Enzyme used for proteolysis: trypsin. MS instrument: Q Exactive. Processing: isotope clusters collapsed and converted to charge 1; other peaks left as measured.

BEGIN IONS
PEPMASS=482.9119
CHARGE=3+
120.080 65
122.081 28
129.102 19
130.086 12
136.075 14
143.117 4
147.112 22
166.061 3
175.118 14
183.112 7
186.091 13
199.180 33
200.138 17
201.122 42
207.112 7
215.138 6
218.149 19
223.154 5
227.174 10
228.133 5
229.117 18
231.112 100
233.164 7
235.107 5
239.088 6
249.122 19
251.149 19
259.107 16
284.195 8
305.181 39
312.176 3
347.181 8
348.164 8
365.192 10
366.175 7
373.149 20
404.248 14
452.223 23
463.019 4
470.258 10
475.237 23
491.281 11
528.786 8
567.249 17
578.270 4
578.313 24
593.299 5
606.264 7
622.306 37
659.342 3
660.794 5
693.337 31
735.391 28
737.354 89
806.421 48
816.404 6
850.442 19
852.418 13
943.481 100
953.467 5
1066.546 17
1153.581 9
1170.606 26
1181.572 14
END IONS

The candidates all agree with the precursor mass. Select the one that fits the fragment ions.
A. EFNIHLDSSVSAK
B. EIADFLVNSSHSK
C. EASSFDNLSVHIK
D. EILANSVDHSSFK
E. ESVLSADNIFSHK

The answer is A, EFNIHLDSSVSAK.

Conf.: confident, 99%
Peak identities: 943.481 y9 | 737.354 b6-NH3 | 120.080 immonium F | 806.421 y8 | 201.122 y2-NH3 | 305.181 y3 | 693.337 y7 | 1170.606 y11 | 578.313 y6 | 147.112 y1 | 373.149 b3-H2O | 251.149 internal IH | 129.102 y1-H2O | 249.122 a2 | 218.149 y2 | 229.117 internal LD | 200.138 y2-H2O | 259.107 b2-H2O | 404.248 y4 | 130.086 y1-NH3 | 491.281 y5 | 365.192 internal NIH | 1153.581 y11-NH3 | 528.786 y10++ | 366.175 internal HLD | 223.154 internal IH-CO | 228.133 internal NI | 659.342 y12++